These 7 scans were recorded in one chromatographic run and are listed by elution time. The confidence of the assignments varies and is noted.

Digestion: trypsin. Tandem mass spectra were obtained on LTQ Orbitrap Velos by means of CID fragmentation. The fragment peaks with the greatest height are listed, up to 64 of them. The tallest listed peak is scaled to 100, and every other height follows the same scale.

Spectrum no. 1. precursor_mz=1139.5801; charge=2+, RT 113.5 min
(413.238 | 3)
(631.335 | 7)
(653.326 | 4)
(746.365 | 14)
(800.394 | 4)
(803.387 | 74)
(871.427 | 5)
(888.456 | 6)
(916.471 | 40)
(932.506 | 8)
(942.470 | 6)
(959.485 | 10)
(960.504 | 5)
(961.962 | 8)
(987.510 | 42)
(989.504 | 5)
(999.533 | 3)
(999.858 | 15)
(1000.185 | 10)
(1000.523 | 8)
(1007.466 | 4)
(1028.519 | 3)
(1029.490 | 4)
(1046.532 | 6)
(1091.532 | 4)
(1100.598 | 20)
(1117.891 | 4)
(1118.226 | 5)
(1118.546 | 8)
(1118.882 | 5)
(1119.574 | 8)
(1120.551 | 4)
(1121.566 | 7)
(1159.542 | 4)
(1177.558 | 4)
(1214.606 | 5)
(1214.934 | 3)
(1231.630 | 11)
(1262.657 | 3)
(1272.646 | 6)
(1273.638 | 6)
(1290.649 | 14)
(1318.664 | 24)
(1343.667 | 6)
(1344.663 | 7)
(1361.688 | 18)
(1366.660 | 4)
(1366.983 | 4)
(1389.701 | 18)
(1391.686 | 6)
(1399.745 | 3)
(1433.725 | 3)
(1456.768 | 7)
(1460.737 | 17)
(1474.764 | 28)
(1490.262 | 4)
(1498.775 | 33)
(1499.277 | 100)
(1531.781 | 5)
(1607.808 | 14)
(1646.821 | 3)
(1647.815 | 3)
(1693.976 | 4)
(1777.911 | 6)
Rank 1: SGAVNAGLFAASMLALGDDDLLR at M+1
ID confidence: 99%
Modified residues: none
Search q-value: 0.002
Measured neutral mass: 2277.146 Da (M+1 peak)
Residues whose order the peaks leave open: S1-A6, G7-L8, D19-R23
Fragment assignments:
(413.238 | 3) [?]
(631.335 | 7) [y5+]
(653.326 | 4) [b8-NH3+]
(746.365 | 14) [y6+]
(800.394 | 4) [b9-NH3+]
(803.387 | 74) [y7+]
(871.427 | 5) [b10-NH3+]
(888.456 | 6) [b10+]
(916.471 | 40) [y8+]
(932.506 | 8) [?]
(942.470 | 6) [b11-NH3+]
(959.485 | 10) [b11+]
(960.504 | 5) [?]
(961.962 | 8) [?]
(987.510 | 42) [y9+]
(989.504 | 5) [?]
(999.533 | 3) [?]
(999.858 | 15) [?]
(1000.185 | 10) [?]
(1000.523 | 8) [?]
(1007.466 | 4) [?]
(1028.519 | 3) [b12-H2O+]
(1029.490 | 4) [b12-NH3+]
(1046.532 | 6) [b12+]
(1091.532 | 4) [?]
(1100.598 | 20) [y10+]
(1117.891 | 4) [?]
(1118.226 | 5) [?]
(1118.546 | 8) [?]
(1118.882 | 5) [?]
(1119.574 | 8) [?]
(1120.551 | 4) [?]
(1121.566 | 7) [?]
(1159.542 | 4) [b13-H2O+]
(1177.558 | 4) [b13+]
(1214.606 | 5) [y11-NH3+]
(1214.934 | 3) [?]
(1231.630 | 11) [y11+]
(1262.657 | 3) [a14+]
(1272.646 | 6) [b14-H2O+]
(1273.638 | 6) [b14-H2O+ iso1]
(1290.649 | 14) [b14+]
(1318.664 | 24) [y12+]
(1343.667 | 6) [b15-H2O+]
(1344.663 | 7) [b15-NH3+]
(1361.688 | 18) [b15+]
(1366.660 | 4) [?]
(1366.983 | 4) [?]
(1389.701 | 18) [y13+]
(1391.686 | 6) [?]
(1399.745 | 3) [?]
(1433.725 | 3) [?]
(1456.768 | 7) [b16-H2O+]
(1460.737 | 17) [y14+]
(1474.764 | 28) [b16+]
(1490.262 | 4) [?]
(1498.775 | 33) [?]
(1499.277 | 100) [?]
(1531.781 | 5) [b17+]
(1607.808 | 14) [y15+]
(1646.821 | 3) [b18+]
(1647.815 | 3) [b18+ iso1]
(1693.976 | 4) [?]
(1777.911 | 6) [y17+]

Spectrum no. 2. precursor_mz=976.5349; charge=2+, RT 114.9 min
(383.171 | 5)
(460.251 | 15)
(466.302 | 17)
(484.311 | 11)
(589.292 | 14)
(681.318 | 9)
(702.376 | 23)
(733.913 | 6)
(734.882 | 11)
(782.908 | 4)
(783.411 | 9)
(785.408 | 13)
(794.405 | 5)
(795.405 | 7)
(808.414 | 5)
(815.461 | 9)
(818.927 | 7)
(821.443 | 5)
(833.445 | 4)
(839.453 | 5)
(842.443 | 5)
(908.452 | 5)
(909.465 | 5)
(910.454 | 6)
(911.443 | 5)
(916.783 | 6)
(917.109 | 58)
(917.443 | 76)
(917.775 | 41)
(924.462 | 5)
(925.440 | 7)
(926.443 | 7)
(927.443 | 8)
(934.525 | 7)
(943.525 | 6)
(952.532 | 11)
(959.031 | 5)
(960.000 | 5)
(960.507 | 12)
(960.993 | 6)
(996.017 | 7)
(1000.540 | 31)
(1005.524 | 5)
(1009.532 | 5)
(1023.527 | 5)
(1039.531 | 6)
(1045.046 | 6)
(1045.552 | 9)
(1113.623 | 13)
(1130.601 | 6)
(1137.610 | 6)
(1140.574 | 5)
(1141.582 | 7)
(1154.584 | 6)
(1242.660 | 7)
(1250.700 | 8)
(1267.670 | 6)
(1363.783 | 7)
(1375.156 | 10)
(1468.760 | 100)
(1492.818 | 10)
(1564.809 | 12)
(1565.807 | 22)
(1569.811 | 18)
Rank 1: VGLLTPEELGQILQ[+0.9840]GLDR
ID confidence: 99%
Modified residues: deamidation on Q14
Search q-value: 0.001
Measured neutral mass: 1951.055 Da
Residues whose order the peaks leave open: V1-L4, P6-E7, G15-R18
Fragment assignments:
(383.171 | 5) [?]
(460.251 | 15) [y4+]
(466.302 | 17) [b5-H2O+]
(484.311 | 11) [b5+]
(589.292 | 14) [y5+]
(681.318 | 9) [?]
(702.376 | 23) [y6+]
(733.913 | 6) [?]
(734.882 | 11) [y13++]
(782.908 | 4) [?]
(783.411 | 9) [?]
(785.408 | 13) [y14++]
(794.405 | 5) [?]
(795.405 | 7) [?]
(808.414 | 5) [?]
(815.461 | 9) [y7+]
(818.927 | 7) [?]
(821.443 | 5) [b8-H2O+]
(833.445 | 4) [y15-NH3++]
(839.453 | 5) [b8+]
(842.443 | 5) [?]
(908.452 | 5) [?]
(909.465 | 5) [?]
(910.454 | 6) [?]
(911.443 | 5) [?]
(916.783 | 6) [?]
(917.109 | 58) [?]
(917.443 | 76) [?]
(917.775 | 41) [?]
(924.462 | 5) [?]
(925.440 | 7) [?]
(926.443 | 7) [?]
(927.443 | 8) [?]
(934.525 | 7) [b9-H2O+]
(943.525 | 6) [y8+]
(952.532 | 11) [b9+]
(959.031 | 5) [?]
(960.000 | 5) [?]
(960.507 | 12) [?]
(960.993 | 6) [?]
(996.017 | 7) [?]
(1000.540 | 31) [y9+]
(1005.524 | 5) [?]
(1009.532 | 5) [?]
(1023.527 | 5) [?]
(1039.531 | 6) [?]
(1045.046 | 6) [?]
(1045.552 | 9) [?]
(1113.623 | 13) [y10+]
(1130.601 | 6) [?]
(1137.610 | 6) [b11+]
(1140.574 | 5) [?]
(1141.582 | 7) [?]
(1154.584 | 6) [?]
(1242.660 | 7) [y11+]
(1250.700 | 8) [b12+]
(1267.670 | 6) [?]
(1363.783 | 7) [b13+]
(1375.156 | 10) [?]
(1468.760 | 100) [y13+]
(1492.818 | 10) [b14+]
(1564.809 | 12) [?]
(1565.807 | 22) [?]
(1569.811 | 18) [y14+]

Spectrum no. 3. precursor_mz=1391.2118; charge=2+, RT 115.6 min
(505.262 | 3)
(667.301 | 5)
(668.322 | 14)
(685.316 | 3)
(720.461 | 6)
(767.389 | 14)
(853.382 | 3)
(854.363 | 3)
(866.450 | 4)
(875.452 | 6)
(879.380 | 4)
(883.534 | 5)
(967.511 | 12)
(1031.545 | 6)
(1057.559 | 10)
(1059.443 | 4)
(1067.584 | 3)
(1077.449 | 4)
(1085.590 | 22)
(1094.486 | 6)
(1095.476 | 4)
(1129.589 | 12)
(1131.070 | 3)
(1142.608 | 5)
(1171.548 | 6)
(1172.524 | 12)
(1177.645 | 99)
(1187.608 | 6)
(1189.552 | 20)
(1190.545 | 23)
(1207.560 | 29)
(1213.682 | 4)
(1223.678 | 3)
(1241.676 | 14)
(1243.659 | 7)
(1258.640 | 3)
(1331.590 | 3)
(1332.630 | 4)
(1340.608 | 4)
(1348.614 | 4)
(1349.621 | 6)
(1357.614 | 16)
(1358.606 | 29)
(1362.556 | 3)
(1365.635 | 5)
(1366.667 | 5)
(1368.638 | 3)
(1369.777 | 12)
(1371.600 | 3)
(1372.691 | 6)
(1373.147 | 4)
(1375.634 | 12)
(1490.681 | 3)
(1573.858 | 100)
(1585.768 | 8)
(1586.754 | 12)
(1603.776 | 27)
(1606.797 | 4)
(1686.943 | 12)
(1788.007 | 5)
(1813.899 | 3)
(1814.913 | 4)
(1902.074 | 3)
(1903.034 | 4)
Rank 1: FFLDGSPDNTLWPIPLTVVYSDGVK at M+1
ID confidence: 99%
Modified residues: none
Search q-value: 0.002
Measured neutral mass: 2780.409 Da (M+1 peak)
Residues whose order the peaks leave open: L3-D4, G5-S6, P7-D8, W12-P13, P15-L16, S21-K25
Fragment assignments:
(505.262 | 3) [y5+]
(667.301 | 5) [b6+]
(668.322 | 14) [y6+]
(685.316 | 3) [?]
(720.461 | 6) [?]
(767.389 | 14) [y7+]
(853.382 | 3) [?]
(854.363 | 3) [?]
(866.450 | 4) [y8+]
(875.452 | 6) [?]
(879.380 | 4) [b8+]
(883.534 | 5) [?]
(967.511 | 12) [y9+]
(1031.545 | 6) [?]
(1057.559 | 10) [y19++]
(1059.443 | 4) [?]
(1067.584 | 3) [?]
(1077.449 | 4) [b10-NH3+]
(1085.590 | 22) [?]
(1094.486 | 6) [b10+]
(1095.476 | 4) [?]
(1129.589 | 12) [y21++]
(1131.070 | 3) [?]
(1142.608 | 5) [?]
(1171.548 | 6) [?]
(1172.524 | 12) [?]
(1177.645 | 99) [y11+]
(1187.608 | 6) [?]
(1189.552 | 20) [b11-H2O+]
(1190.545 | 23) [b11-NH3+]
(1207.560 | 29) [b11+]
(1213.682 | 4) [?]
(1223.678 | 3) [?]
(1241.676 | 14) [?]
(1243.659 | 7) [y23++]
(1258.640 | 3) [?]
(1331.590 | 3) [?]
(1332.630 | 4) [?]
(1340.608 | 4) [?]
(1348.614 | 4) [?]
(1349.621 | 6) [?]
(1357.614 | 16) [?]
(1358.606 | 29) [?]
(1362.556 | 3) [?]
(1365.635 | 5) [?]
(1366.667 | 5) [?]
(1368.638 | 3) [?]
(1369.777 | 12) [y13-H2O+]
(1371.600 | 3) [?]
(1372.691 | 6) [?]
(1373.147 | 4) [?]
(1375.634 | 12) [b12-H2O+]
(1490.681 | 3) [b13+]
(1573.858 | 100) [y14+]
(1585.768 | 8) [b14-H2O+]
(1586.754 | 12) [b14-NH3+]
(1603.776 | 27) [b14+]
(1606.797 | 4) [?]
(1686.943 | 12) [y15+]
(1788.007 | 5) [y16+]
(1813.899 | 3) [b16+]
(1814.913 | 4) [b16+ iso1]
(1902.074 | 3) [y17+]
(1903.034 | 4) [?]

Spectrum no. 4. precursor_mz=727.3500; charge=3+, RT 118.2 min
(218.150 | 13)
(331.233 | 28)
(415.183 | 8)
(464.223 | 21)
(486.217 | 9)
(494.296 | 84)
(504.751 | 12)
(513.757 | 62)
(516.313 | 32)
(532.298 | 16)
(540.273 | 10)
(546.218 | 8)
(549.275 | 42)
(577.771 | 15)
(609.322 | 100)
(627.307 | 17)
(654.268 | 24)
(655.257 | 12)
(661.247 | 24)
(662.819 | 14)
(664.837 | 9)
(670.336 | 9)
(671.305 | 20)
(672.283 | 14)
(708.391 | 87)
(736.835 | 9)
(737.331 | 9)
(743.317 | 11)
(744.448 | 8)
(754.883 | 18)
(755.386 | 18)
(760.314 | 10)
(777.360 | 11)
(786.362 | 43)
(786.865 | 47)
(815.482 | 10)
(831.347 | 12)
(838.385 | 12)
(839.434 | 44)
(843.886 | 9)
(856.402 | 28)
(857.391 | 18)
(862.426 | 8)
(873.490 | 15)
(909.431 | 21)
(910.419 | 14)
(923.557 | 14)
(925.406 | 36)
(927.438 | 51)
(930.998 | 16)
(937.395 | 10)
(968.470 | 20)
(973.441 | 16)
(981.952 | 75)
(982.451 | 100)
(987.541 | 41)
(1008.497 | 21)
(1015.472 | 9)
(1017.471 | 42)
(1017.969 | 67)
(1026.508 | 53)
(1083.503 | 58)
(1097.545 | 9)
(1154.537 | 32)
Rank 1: EAQ[+0.9840]ENVALAVADQ[+0.9840]MVDYLAK
ID confidence: 75%
Alternatives: EAQEN[+0.9840]VALAVADQ[+0.9840]MVDYLAK - 20%
The site of the modification is ambiguous.
Measured neutral mass: 2179.028 Da
Fragment assignments for the leading candidate:
(218.150 | 13) [y2+]
(331.233 | 28) [y3+]
(415.183 | 8) [internal VADQ[+0.9840]]
(464.223 | 21) [?]
(486.217 | 9) [?]
(494.296 | 84) [y4+]
(504.751 | 12) [?]
(513.757 | 62) [?]
(516.313 | 32) [?]
(532.298 | 16) [?]
(540.273 | 10) [?]
(546.218 | 8) [?]
(549.275 | 42) [?]
(577.771 | 15) [y10++]
(609.322 | 100) [y5+]
(627.307 | 17) [y11++]
(654.268 | 24) [b6-H2O+]
(655.257 | 12) [b6-NH3+]
(661.247 | 24) [?]
(662.819 | 14) [y12++]
(664.837 | 9) [?]
(670.336 | 9) [?]
(671.305 | 20) [?]
(672.283 | 14) [b6+]
(708.391 | 87) [y6+]
(736.835 | 9) [?]
(737.331 | 9) [?]
(743.317 | 11) [b7+]
(744.448 | 8) [?]
(754.883 | 18) [y14++]
(755.386 | 18) [y14++ iso1]
(760.314 | 10) [?]
(777.360 | 11) [?]
(786.362 | 43) [?]
(786.865 | 47) [?]
(815.482 | 10) [?]
(831.347 | 12) [?]
(838.385 | 12) [b8-H2O+]
(839.434 | 44) [y7+]
(843.886 | 9) [?]
(856.402 | 28) [b8+]
(857.391 | 18) [?]
(862.426 | 8) [?]
(873.490 | 15) [?]
(909.431 | 21) [b9-H2O+]
(910.419 | 14) [b9-NH3+]
(923.557 | 14) [?]
(925.406 | 36) [?]
(927.438 | 51) [b9+]
(930.998 | 16) [?]
(937.395 | 10) [?]
(968.470 | 20) [y8+]
(973.441 | 16) [?]
(981.952 | 75) [?]
(982.451 | 100) [?]
(987.541 | 41) [?]
(1008.497 | 21) [b10-H2O+]
(1015.472 | 9) [?]
(1017.471 | 42) [?]
(1017.969 | 67) [?]
(1026.508 | 53) [b10+]
(1083.503 | 58) [y9+]
(1097.545 | 9) [b11+]
(1154.537 | 32) [y10+]

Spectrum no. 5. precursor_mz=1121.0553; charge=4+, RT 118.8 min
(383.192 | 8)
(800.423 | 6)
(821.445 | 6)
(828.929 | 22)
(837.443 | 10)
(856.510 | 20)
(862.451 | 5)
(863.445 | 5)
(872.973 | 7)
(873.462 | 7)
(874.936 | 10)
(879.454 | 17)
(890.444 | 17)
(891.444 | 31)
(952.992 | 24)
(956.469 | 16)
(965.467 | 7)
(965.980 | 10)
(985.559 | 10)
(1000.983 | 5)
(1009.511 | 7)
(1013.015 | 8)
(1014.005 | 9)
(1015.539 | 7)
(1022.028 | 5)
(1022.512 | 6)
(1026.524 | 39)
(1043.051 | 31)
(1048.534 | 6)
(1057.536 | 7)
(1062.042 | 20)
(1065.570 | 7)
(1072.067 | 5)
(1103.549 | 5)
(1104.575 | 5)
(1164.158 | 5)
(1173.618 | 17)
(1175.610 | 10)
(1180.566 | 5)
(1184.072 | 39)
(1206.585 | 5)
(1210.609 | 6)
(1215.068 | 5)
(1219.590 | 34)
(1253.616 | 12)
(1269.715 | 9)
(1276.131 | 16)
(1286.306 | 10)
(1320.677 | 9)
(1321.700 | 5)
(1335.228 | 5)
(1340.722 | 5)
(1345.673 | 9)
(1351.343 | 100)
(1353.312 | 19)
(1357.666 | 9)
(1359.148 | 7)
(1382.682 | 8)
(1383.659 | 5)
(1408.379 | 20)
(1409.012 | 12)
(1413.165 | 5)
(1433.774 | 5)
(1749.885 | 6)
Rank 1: EEGIPVVEEALTRDDLYLADEAFFTGTAAELTPIREIDDR at M+1
ID confidence: 90%
Modified residues: none
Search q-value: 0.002
Measured neutral mass: 4480.192 Da (M+1 peak)
Residues whose order the peaks leave open: E1-I4, P5-E9, A10-L16, D20-E21, T27-R40
Fragment assignments:
(383.192 | 8) [?]
(800.423 | 6) [y14++]
(821.445 | 6) [?]
(828.929 | 22) [y15++]
(837.443 | 10) [?]
(856.510 | 20) [?]
(862.451 | 5) [?]
(863.445 | 5) [?]
(872.973 | 7) [?]
(873.462 | 7) [?]
(874.936 | 10) [b16-H2O++]
(879.454 | 17) [y16++]
(890.444 | 17) [?]
(891.444 | 31) [?]
(952.992 | 24) [y17++]
(956.469 | 16) [b17-H2O++]
(965.467 | 7) [b17++]
(965.980 | 10) [?]
(985.559 | 10) [?]
(1000.983 | 5) [?]
(1009.511 | 7) [?]
(1013.015 | 8) [b18-H2O++]
(1014.005 | 9) [?]
(1015.539 | 7) [?]
(1022.028 | 5) [b18++]
(1022.512 | 6) [?]
(1026.524 | 39) [y18++]
(1043.051 | 31) [?]
(1048.534 | 6) [b19-H2O++]
(1057.536 | 7) [b19++]
(1062.042 | 20) [y19++]
(1065.570 | 7) [?]
(1072.067 | 5) [?]
(1103.549 | 5) [?]
(1104.575 | 5) [?]
(1164.158 | 5) [?]
(1173.618 | 17) [?]
(1175.610 | 10) [?]
(1180.566 | 5) [?]
(1184.072 | 39) [y21++]
(1206.585 | 5) [b22-NH3++]
(1210.609 | 6) [y22-H2O++]
(1215.068 | 5) [b22++]
(1219.590 | 34) [y22++]
(1253.616 | 12) [?]
(1269.715 | 9) [?]
(1276.131 | 16) [y23++]
(1286.306 | 10) [?]
(1320.677 | 9) [?]
(1321.700 | 5) [?]
(1335.228 | 5) [?]
(1340.722 | 5) [?]
(1345.673 | 9) [?]
(1351.343 | 100) [y36+++]
(1353.312 | 19) [?]
(1357.666 | 9) [y24++]
(1359.148 | 7) [?]
(1382.682 | 8) [?]
(1383.659 | 5) [?]
(1408.379 | 20) [?]
(1409.012 | 12) [?]
(1413.165 | 5) [?]
(1433.774 | 5) [?]
(1749.885 | 6) [y31++]

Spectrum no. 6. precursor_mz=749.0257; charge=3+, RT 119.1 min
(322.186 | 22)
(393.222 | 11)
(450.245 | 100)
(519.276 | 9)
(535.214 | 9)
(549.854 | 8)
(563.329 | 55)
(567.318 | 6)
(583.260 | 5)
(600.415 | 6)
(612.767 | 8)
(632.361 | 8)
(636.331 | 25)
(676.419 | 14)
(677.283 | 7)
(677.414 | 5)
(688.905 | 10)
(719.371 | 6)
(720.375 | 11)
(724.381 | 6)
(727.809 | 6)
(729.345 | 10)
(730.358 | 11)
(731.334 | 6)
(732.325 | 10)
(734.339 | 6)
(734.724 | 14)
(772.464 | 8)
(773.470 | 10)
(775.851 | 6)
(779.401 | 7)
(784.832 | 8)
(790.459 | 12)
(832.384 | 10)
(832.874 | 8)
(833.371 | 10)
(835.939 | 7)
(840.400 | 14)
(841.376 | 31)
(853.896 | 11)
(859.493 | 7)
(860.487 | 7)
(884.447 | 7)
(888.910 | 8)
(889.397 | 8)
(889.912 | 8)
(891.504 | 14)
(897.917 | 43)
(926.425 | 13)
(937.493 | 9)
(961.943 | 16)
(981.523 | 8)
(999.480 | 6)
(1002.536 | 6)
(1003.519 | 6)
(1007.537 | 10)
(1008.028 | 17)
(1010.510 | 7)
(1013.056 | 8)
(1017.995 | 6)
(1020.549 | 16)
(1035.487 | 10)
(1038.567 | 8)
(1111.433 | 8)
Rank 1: MKDEDFMDVIETNLLGAFR at M+1
ID confidence: 99%
Modified residues: none
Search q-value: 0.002
Measured neutral mass: 2244.055 Da (M+1 peak)
Residues whose order the peaks leave open: M1-V9
Fragment assignments:
(322.186 | 22) [y2+]
(393.222 | 11) [y3+]
(450.245 | 100) [y4+]
(519.276 | 9) [?]
(535.214 | 9) [?]
(549.854 | 8) [?]
(563.329 | 55) [y5+]
(567.318 | 6) [y10++]
(583.260 | 5) [?]
(600.415 | 6) [?]
(612.767 | 8) [b10++]
(632.361 | 8) [?]
(636.331 | 25) [?]
(676.419 | 14) [y6+]
(677.283 | 7) [b11++]
(677.414 | 5) [?]
(688.905 | 10) [?]
(719.371 | 6) [?]
(720.375 | 11) [?]
(724.381 | 6) [?]
(727.809 | 6) [b12++]
(729.345 | 10) [?]
(730.358 | 11) [?]
(731.334 | 6) [?]
(732.325 | 10) [?]
(734.339 | 6) [?]
(734.724 | 14) [?]
(772.464 | 8) [?]
(773.470 | 10) [?]
(775.851 | 6) [?]
(779.401 | 7) [?]
(784.832 | 8) [b13++]
(790.459 | 12) [y7+]
(832.384 | 10) [?]
(832.874 | 8) [b14-NH3++]
(833.371 | 10) [b14-NH3++ iso1]
(835.939 | 7) [?]
(840.400 | 14) [?]
(841.376 | 31) [b14++]
(853.896 | 11) [?]
(859.493 | 7) [?]
(860.487 | 7) [?]
(884.447 | 7) [?]
(888.910 | 8) [b15-H2O++]
(889.397 | 8) [b15-NH3++]
(889.912 | 8) [?]
(891.504 | 14) [y8+]
(897.917 | 43) [b15++]
(926.425 | 13) [b16++]
(937.493 | 9) [?]
(961.943 | 16) [b17++]
(981.523 | 8) [?]
(999.480 | 6) [?]
(1002.536 | 6) [y9-H2O+]
(1003.519 | 6) [y9-NH3+]
(1007.537 | 10) [?]
(1008.028 | 17) [?]
(1010.510 | 7) [?]
(1013.056 | 8) [?]
(1017.995 | 6) [?]
(1020.549 | 16) [y9+]
(1035.487 | 10) [b18++]
(1038.567 | 8) [?]
(1111.433 | 8) [b9+]

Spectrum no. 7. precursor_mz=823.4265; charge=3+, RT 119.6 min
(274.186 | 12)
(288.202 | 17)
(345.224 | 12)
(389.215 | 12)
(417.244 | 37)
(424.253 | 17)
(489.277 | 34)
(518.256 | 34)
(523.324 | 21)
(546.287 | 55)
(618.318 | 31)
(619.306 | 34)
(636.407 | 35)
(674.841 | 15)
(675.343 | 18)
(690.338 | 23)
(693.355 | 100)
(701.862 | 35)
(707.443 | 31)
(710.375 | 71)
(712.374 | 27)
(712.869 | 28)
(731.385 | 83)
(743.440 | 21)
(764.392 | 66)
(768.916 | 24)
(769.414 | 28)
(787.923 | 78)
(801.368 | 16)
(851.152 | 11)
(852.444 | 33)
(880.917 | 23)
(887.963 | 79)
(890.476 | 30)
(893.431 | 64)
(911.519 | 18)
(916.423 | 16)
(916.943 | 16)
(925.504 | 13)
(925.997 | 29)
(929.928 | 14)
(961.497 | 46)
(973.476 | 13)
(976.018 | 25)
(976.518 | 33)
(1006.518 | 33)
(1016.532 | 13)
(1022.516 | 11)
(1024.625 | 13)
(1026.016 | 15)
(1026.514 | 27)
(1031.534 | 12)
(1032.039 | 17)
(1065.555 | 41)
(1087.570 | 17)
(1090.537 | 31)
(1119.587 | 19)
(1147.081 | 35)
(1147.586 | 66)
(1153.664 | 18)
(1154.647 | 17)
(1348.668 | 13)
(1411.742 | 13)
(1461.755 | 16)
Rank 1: GPVAVVLADNEPGELLEAFEELR at M+1
ID confidence: 99%
Modified residues: none
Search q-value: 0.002
Measured neutral mass: 2467.258 Da (M+1 peak)
Residues whose order the peaks leave open: G1-V5, D9-E11, P12-E14, L22-R23
Fragment assignments:
(274.186 | 12) [?]
(288.202 | 17) [y2+]
(345.224 | 12) [?]
(389.215 | 12) [?]
(417.244 | 37) [y3+]
(424.253 | 17) [b5+]
(489.277 | 34) [?]
(518.256 | 34) [?]
(523.324 | 21) [b6+]
(546.287 | 55) [y4+]
(618.318 | 31) [?]
(619.306 | 34) [?]
(636.407 | 35) [b7+]
(674.841 | 15) [?]
(675.343 | 18) [y5-H2O+]
(690.338 | 23) [?]
(693.355 | 100) [y5+]
(701.862 | 35) [y12++]
(707.443 | 31) [b8+]
(710.375 | 71) [?]
(712.374 | 27) [?]
(712.869 | 28) [?]
(731.385 | 83) [?]
(743.440 | 21) [?]
(764.392 | 66) [y6+]
(768.916 | 24) [?]
(769.414 | 28) [?]
(787.923 | 78) [?]
(801.368 | 16) [?]
(851.152 | 11) [?]
(852.444 | 33) [?]
(880.917 | 23) [y15++]
(887.963 | 79) [?]
(890.476 | 30) [?]
(893.431 | 64) [y7+]
(911.519 | 18) [?]
(916.423 | 16) [?]
(916.943 | 16) [?]
(925.504 | 13) [?]
(925.997 | 29) [?]
(929.928 | 14) [?]
(961.497 | 46) [?]
(973.476 | 13) [?]
(976.018 | 25) [?]
(976.518 | 33) [?]
(1006.518 | 33) [y8+]
(1016.532 | 13) [?]
(1022.516 | 11) [y18++]
(1024.625 | 13) [?]
(1026.016 | 15) [?]
(1026.514 | 27) [?]
(1031.534 | 12) [?]
(1032.039 | 17) [?]
(1065.555 | 41) [b11+]
(1087.570 | 17) [?]
(1090.537 | 31) [?]
(1119.587 | 19) [?]
(1147.081 | 35) [?]
(1147.586 | 66) [?]
(1153.664 | 18) [?]
(1154.647 | 17) [?]
(1348.668 | 13) [b14+]
(1411.742 | 13) [?]
(1461.755 | 16) [b15+]